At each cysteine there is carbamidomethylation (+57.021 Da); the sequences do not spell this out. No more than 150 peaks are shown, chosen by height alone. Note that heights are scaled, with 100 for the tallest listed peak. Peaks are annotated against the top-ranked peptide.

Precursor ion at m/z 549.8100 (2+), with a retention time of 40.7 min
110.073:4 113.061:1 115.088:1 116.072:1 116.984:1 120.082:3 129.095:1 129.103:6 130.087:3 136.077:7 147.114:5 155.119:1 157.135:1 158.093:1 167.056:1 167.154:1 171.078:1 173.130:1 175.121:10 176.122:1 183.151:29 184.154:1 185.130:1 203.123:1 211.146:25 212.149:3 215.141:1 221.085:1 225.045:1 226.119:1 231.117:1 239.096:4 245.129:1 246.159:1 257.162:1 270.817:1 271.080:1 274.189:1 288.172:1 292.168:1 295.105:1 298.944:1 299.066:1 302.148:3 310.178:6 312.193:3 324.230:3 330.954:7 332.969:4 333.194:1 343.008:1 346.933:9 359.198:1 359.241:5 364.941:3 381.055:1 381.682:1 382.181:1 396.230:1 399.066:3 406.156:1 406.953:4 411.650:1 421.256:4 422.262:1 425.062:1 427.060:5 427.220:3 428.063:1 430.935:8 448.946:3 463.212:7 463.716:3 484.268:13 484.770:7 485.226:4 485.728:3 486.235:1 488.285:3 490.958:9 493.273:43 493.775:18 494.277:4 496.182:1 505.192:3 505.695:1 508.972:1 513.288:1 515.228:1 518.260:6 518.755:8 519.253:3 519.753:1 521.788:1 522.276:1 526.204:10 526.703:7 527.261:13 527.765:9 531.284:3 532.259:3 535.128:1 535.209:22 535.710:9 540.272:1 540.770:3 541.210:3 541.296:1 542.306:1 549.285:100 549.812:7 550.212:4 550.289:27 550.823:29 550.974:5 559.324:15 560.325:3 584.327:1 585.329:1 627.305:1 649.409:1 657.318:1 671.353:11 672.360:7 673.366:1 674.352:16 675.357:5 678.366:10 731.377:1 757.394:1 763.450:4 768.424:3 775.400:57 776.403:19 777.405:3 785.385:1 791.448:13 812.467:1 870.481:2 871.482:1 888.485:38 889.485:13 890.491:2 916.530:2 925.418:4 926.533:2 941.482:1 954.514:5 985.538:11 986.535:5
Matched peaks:
| m/z | ion |
|---|---|
| 175.121 | y1 |
| 246.159 | y2 |
| 359.241 | y3 |
| 488.285 | y4 |
| 559.324 | y5 |
| 674.352 | y6 |
| 775.400 | y7 |
| 888.485 | y8 |
| 985.538 | y9 |
| 493.273 | y9^2 |
| 211.146 | b2 |
| 324.230 | b3 |
| 158.093 | y1-NH3 |
| 757.394 | y7-H2O |
| 870.481 | y8-H2O |
| 484.268 | y9-H2O^2 |
| 183.151 | a2 |
| 549.812 | precursor^2 |
| 157.135 | internal-LA-CO |
| 185.130 | internal-LA |
| 215.141 | internal-LT |
| 312.193 | internal-PLT |
| 427.220 | internal-PLTD |
| 627.305 | internal-PLTDAE |
| 176.122 | y1 iso1 |
| 184.154 | a2 iso1 |
| 212.149 | b2 iso1 |
| 484.770 | y9-H2O^2 iso1 |
| 493.775 | y9^2 iso1 |
| 494.277 | y9^2 iso2 |
| 560.325 | y5 iso1 |
| 675.357 | y6 iso1 |
| 776.403 | y7 iso1 |
| 777.405 | y7 iso2 |
| 871.482 | y8-H2O iso1 |
| 889.485 | y8 iso1 |
| 890.491 | y8 iso2 |
| 986.535 | y9 iso1 |
Ranking:
  LPLTDAELAR - 0.90
PTMs: none; Chemical formula: C48H83N13O16; Monoisotopic mass: 1097.6081 Da; Mass error: -2.4 ppm; Share of listed intensity explained: 43%; Cleavages seen: 9 of 9; From protein: Perilipin-3 (PLIN3, O60664); Organism: Homo sapiens; Precursor neutral mass: 1097.605 Da; Residues the ladder does not order: none

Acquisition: The biological source of the sample is Homo sapiens. Tandem mass spectra were obtained by HCD.